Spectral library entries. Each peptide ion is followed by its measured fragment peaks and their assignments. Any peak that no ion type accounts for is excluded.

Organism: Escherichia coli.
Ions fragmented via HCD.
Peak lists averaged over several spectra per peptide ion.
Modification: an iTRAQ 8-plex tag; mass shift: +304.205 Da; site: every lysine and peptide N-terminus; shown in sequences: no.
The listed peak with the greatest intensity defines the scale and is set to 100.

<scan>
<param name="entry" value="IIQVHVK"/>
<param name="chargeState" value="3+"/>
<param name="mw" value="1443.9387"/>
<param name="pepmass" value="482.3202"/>
<mz>110.072 418.297 451.319 659.442 531.382 550.388 101.072 305.211 758.510 209.141 237.136 344.228 687.447 390.302 242.152</mz>
<rel_int>100 38 28 22 19 15 13 12 10 10 8 7 7 5 4</rel_int>
<ann>"imm(H)" "b1" "y1" "b3" "b2" "y2" "imm(Q)" "cleaved tag" "b4" "int(VH-CO)" "int(VH)" "y3 2+" "y3" "a1" "int(IQ)"</ann>
</scan>
Certainty: 99%

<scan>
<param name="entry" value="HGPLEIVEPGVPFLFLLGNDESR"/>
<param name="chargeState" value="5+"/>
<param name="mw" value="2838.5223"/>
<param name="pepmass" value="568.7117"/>
<mz>419.742 476.285 245.130 677.292 155.083 358.216 790.377 590.341 838.477 262.153 102.056 355.220 442.273 391.197 525.819 175.121 254.152 505.285 499.292 1179.684 127.088 951.566 903.463 261.163 620.268 660.261 250.150 506.225 298.679 233.167</mz>
<rel_int>100 58 56 53 37 32 28 26 26 22 19 17 17 16 14 14 13 12 12 11 11 11 11 9 9 9 8 8 7 7</rel_int>
<ann>"b5 2+" "b6 2+" "y2-NH3" "y6" "int(GP)" "int(PFL)" "y7" "b8 2+" "b5" "y2" "imm(E)" "b4 2+" "b1" "y3" "b7 2+" "y1" "int(PGV)" "int(PFLF)" "b2" "b8" "int(GP-CO)" "b6" "y8" "int(FL)" "y5" "y6-NH3" "b2 2+" "y4" "b3 2+" "int(FL-CO)"</ann>
</scan>
Certainty: 99%

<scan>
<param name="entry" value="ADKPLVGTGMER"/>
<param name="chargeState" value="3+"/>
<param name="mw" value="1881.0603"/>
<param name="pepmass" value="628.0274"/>
<mz>175.120 491.275 959.499 650.294 376.248 462.290 305.210 696.403 749.364</mz>
<rel_int>100 93 75 52 47 40 39 33 30</rel_int>
<ann>"y1" "b2" "y9" "y6" "b1" "b3 2+" "cleaved tag" "y10 2+" "y7"</ann>
</scan>
Certainty: 99%

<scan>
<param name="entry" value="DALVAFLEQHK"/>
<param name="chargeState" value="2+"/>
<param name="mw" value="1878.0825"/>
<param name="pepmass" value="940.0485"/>
<mz>420.240 604.362 491.277 451.318 110.072 703.432 774.469 1176.674 305.211 921.538 576.367 1163.665 1275.744 1034.624 1105.639 958.576 1459.871 716.441 845.481 1291.720 463.282 699.417</mz>
<rel_int>100 66 60 57 50 42 39 24 24 22 18 16 14 14 13 12 12 12 11 11 10 9</rel_int>
<ann>"b1" "b3" "b2" "y1" "imm(H)" "b4" "b5" "y7" "cleaved tag" "b6" "a3" "b8" "y8" "b7" "y6" "y5" "y10" "y3" "y4" "b9" "a2" "y3-NH3"</ann>
</scan>
Certainty: 99%

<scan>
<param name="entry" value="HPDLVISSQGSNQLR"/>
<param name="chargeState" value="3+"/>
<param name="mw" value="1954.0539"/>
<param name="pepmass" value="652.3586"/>
<mz>327.679 384.221 442.270 976.485 674.362 110.072 433.757 1089.569 305.211 175.120 326.173 889.449 414.274 221.639</mz>
<rel_int>100 58 53 33 22 22 20 19 19 19 17 14 14 11</rel_int>
<ann>"b3 2+" "b4 2+" "b1" "y9" "y6" "imm(H)" "b5 2+" "y10" "cleaved tag" "y1" "int(PDL)" "y8" "a1" "b1 2+"</ann>
</scan>
Certainty: 99%